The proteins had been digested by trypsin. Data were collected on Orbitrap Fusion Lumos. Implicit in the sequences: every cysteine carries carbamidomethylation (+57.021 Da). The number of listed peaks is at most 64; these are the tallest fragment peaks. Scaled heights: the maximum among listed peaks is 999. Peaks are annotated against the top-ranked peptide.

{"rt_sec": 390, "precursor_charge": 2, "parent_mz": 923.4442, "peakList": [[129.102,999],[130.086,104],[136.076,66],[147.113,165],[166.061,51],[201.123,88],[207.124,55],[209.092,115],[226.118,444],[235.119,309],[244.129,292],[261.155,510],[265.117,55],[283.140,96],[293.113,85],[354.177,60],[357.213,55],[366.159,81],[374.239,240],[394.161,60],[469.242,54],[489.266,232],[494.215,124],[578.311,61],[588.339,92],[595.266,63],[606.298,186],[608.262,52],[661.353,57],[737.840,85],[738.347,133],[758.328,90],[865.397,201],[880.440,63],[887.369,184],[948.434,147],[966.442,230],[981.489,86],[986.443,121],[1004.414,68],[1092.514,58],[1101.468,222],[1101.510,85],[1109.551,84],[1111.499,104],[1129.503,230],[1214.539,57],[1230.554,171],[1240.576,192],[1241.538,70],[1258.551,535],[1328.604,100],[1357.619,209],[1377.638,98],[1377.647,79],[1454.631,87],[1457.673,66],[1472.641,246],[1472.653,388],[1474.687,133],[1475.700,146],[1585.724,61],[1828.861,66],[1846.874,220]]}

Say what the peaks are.
147.113,y1 +K
261.155,y2 +N
374.239,y3 +L
489.266,y4 +D
588.339,y5 +V
880.440,y7 +YE
981.489,y8 +T
1109.551,y9 +Q
1240.576,y10 +M
1377.647,y11 +H
1474.687,y12 +P
469.242,b5
606.298,b6 +H
865.397,b8 +MQ
966.442,b9 +T
1129.503,b10 +Y
1258.551,b11 +E
1357.619,b12 +V
1472.653,b13 +D
1585.724,b14 +L
129.102,y1-H2O
130.086,y1-NH3
244.129,y2-NH3
357.213,y3-NH3
1092.514,y9-NH3
1457.673,y12-NH3
354.177,b4-H2O
948.434,b9-H2O
1111.499,b10-H2O
1241.538,b11-NH3
1454.631,b13-H2O
1101.510,a10
1230.554,a11
207.124,PH-CO internal
235.119,PH internal
265.117,TY internal
293.113,YE internal
366.159,PHM internal
394.161,TYE internal
494.215,PHMQ internal
595.266,PHMQT internal
758.328,PHMQTY internal
136.076,imm(Y)
1475.700,y12 isotope

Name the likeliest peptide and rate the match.
AGDKPHMQTYEVDLNK, probability 0.99

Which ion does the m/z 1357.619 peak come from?
Ion: b12. m/z: 1357.619. Corresponds to the first 12 residues (AGDKPHMQTYEV), charge 1+.

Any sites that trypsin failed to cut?
Missed cleavages: none.

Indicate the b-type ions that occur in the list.
b5, b6, b8, b9, b10, b11, b12, b13 and b14.